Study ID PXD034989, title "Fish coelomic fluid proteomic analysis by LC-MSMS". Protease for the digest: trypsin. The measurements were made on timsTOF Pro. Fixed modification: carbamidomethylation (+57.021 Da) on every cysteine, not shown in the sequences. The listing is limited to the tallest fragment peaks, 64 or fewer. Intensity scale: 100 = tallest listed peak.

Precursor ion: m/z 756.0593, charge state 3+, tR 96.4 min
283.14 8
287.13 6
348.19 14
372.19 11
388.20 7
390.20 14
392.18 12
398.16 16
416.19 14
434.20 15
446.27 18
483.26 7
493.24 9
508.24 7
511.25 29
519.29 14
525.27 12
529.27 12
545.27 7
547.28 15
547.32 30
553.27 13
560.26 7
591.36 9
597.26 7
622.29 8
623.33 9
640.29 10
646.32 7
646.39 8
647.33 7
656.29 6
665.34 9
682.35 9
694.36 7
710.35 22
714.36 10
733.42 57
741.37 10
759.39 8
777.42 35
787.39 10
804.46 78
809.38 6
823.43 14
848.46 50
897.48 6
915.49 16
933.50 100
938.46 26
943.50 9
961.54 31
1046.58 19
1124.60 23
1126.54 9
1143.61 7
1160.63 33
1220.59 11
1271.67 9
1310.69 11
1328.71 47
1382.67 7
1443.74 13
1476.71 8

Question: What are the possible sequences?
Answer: AQSFIYIDPANIEASVTWLK - near certain, 99%

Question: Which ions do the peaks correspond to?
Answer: y_8 at 933.50 | y_7 at 804.46 | y_6 at 733.42 | y_12 at 1328.71 | y_10 at 1160.63 | y_4 at 547.32 | SFIY internal at 511.25 | b_8 at 938.46 | b_6 at 710.35 | y_9 at 1046.58 | y_3 at 446.27 | y_8-H2O at 915.49 | DPAN internal at 398.16 | b_5 at 547.28 | b_4 at 434.20 | b_7 at 823.43 | SFI internal at 348.19 | b_4-H2O at 416.19 | a_5 at 519.29 | y_13 at 1443.74 | PANIE internal at 525.27 | b_5-H2O at 529.27 | YID internal at 392.18 | b_11 at 1220.59 | a_6 at 682.35 | y_5 at 646.39 | PAN internal at 283.14 | y_10-NH3 at 1143.61 | b_3 at 287.13

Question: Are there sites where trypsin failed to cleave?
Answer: Zero missed sites.

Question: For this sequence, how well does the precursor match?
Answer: Referenced to the computed m/z of 756.0633, the error is -5.3 ppm.

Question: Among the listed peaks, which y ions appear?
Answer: y3, y4, y5, y6, y7, y8, y9, y10, y12 and y13.